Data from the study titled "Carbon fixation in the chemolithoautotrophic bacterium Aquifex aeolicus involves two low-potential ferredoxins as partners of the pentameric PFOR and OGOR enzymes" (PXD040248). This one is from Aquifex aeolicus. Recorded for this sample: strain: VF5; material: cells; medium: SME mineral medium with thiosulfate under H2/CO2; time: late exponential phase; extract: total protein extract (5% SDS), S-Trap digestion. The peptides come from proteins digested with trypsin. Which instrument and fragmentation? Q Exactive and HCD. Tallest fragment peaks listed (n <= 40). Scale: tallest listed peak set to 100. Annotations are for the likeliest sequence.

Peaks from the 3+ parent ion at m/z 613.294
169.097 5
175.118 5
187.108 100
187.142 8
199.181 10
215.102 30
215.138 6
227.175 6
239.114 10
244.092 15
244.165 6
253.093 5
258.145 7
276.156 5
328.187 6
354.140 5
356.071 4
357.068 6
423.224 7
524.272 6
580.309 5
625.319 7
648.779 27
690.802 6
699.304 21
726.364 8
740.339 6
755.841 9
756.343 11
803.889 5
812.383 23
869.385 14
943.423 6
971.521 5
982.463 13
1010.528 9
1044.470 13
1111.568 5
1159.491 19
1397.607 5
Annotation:
  187.108 a2
  187.142 int IT-28
  199.181 int II-28
  215.102 b2
  215.138 int IT
  227.175 int II
  239.114 int TH
  253.093 int HD
  258.145 y2-18
  276.156 y2
  328.187 b3
  354.140 int THD
  423.224 y3
  524.272 y4
  625.319 y5
  648.779 y11^2
  699.304 y12^2
  726.364 y6
  755.841 y13^2
  756.343 y13^2 iso1
  812.383 y14^2
  943.423 y8
  1044.470 y9
  1159.491 y10
  1397.607 y12
Call: DVIITHDTGC[Carbamidomethyl]TTTFEK [secure, 99%]
Chemical formula: C78H124N20O29S | Theoretical neutral mass: 1836.8564 Da | Cleavages seen: 12 of 15 | Source protein: Heterodisulfide reductase subunit B (aq_394, O66714) | Position in protein: 43-58 | Neutral mass: 1836.860 Da